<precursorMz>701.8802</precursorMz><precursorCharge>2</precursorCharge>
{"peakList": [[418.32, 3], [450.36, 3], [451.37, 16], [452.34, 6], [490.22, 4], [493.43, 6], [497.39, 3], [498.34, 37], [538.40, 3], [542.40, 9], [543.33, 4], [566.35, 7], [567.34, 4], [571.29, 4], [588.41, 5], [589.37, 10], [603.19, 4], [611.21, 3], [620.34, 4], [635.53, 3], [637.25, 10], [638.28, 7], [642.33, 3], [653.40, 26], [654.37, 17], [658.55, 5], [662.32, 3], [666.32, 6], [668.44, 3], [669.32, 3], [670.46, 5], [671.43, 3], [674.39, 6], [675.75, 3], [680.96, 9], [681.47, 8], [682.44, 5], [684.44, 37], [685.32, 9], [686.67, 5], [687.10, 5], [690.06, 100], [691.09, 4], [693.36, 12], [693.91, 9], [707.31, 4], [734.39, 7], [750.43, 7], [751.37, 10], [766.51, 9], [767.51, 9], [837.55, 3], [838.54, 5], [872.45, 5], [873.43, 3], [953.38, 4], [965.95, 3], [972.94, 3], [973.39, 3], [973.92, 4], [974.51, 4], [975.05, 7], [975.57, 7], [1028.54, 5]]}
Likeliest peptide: DFINFISDK[TMTpro], 75%
Observed mass: 1401.746 Da
Ions assigned:
mz,ion
451.37,y1
452.34,y1 13C
490.22,b4
566.35,y2
620.34,b5-NH3
637.25,b5
653.40,y3
750.43,b6
766.51,y4
837.55,b7

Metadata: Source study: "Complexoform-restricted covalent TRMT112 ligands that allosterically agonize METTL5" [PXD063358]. The sample is from Homo sapiens. Chemical proteomic (activity-based protein profiling) study of bicyclopyrrolidine acrylamide stereoprobes to find proteins they engage stereoselectively in human cancer cells, leading to a TRMT112 ligand that acts only in the METTL5 complex. These runs are fractions of one TMT multiplex from protein-directed ABPP in Ramos cells pretreated with non-alkyne competitors or DMSO and then with stereomatched alkyne probes. Sample details: strain: Ramos; material: cells; extract: streptavidin enrichment of probe-labelled proteins (protein-directed ABPP); method: TMT multiplex, MS3, Orbitrap; multiplexed conditions: DMSO or competitors FWG-1A, FWG-1B, FWG-2A, FWG-2B (50 µM, 3 h) followed by alkyne probes FWG-3A, FWG-3B, FWG-4A, FWG-4B (10 µM, 1 h); fraction: 01. The protein sample was treated with trypsin for digestion. The data were collected using CID fragmentation. The fragment scans are low resolution (about ±0.5 m/z).